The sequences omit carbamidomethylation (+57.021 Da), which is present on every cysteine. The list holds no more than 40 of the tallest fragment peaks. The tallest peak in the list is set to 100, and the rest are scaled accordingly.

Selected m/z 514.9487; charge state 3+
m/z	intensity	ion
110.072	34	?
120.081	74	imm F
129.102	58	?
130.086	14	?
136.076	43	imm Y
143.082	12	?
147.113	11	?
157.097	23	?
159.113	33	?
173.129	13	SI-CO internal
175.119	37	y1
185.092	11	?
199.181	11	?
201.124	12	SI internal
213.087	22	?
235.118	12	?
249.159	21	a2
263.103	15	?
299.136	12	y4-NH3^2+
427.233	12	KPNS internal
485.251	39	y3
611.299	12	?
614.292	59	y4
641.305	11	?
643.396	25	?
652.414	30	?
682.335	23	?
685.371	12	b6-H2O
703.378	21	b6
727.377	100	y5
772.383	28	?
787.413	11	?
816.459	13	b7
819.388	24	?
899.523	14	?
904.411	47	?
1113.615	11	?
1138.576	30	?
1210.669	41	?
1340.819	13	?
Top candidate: LYKPNSILEFYR
Assignment confidence: 99%
Modifications: none
Backbone bonds with an ion: 5 of 11
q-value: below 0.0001
Measured neutral mass: 1541.824 Da
Stretches of unproven order: L1-S6, F10-Y11

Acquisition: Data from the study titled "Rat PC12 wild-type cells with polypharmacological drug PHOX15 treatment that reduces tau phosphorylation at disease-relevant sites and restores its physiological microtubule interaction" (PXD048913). The biological source of the sample is Rattus norvegicus. Protease for the digest: trypsin. Acquisition was done on Q Exactive.